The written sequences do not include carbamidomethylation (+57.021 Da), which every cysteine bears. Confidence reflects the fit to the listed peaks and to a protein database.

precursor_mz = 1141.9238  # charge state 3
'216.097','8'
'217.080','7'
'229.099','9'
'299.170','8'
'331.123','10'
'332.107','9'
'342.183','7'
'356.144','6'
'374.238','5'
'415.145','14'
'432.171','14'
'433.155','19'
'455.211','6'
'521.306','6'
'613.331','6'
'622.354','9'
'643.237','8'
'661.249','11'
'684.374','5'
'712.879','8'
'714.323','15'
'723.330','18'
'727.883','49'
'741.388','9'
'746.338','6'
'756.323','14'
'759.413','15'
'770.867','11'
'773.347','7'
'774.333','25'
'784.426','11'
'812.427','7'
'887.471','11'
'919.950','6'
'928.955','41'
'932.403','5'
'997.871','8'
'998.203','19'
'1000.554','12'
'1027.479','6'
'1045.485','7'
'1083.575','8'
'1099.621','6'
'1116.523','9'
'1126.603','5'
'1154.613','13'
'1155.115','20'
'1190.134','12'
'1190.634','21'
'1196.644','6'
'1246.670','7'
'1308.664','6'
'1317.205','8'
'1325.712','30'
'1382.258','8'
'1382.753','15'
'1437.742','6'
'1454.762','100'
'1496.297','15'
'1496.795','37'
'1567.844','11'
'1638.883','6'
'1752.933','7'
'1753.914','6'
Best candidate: TN[Deamidated]DTPMIGTLAGANSLLNALPEEVIQHTFNLK (highly likely)
Modified residues: deamidation on N2
Molecular formula: C150H243N39O50S
Error: +3.0 ppm
Explained intensity: 73%
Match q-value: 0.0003
Order not fixed by the main ion series: T1-N2, P5-M6, G8-T9, G12-L17, P21-E23, N30-K32
Fragment ions: y3 = 374.238 | y4 = 521.306 | y5 = 622.354 | y6 = 759.413 | y7 = 887.471 | y8 = 1000.554 | y9 = 1099.621 | y12 = 1454.762 | y12++ = 727.883 | y13 = 1567.844 | y13++ = 784.426 | y14 = 1638.883 | y15 = 1752.933 | y21++ = 1154.613 | y22++ = 1190.134 | y23++ = 1246.670 | y25++ = 1325.712 | y26++ = 1382.258 | y28++ = 1496.297 | b2 = 217.080 | b3 = 332.107 | b4 = 433.155 | b6 = 661.249 | b7 = 774.333 | b9 = 932.403 | b10 = 1045.485 | b11 = 1116.523 | y12-NH3 = 1437.742 | y25-NH3++ = 1317.205 | b4-H2O = 415.145 | b6-H2O = 643.237 | b7-H2O = 756.323 | b10-H2O = 1027.479 | a7 = 746.338 | internal PM = 229.099 | internal LNA = 299.170 | internal PMI = 342.183 | internal PEE = 356.144 | internal PEEV = 455.211 | y21++ isotope = 1155.115 | y22++ isotope = 1190.634 | y26++ isotope = 1382.753 | y28++ isotope = 1496.795

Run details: Experimental condition: material: tempeh; extract: SDS lysate, S-Trap tryptic peptides. Proteolysis: trypsin. Spectra were recorded on Orbitrap Exploris 480 using HCD fragmentation.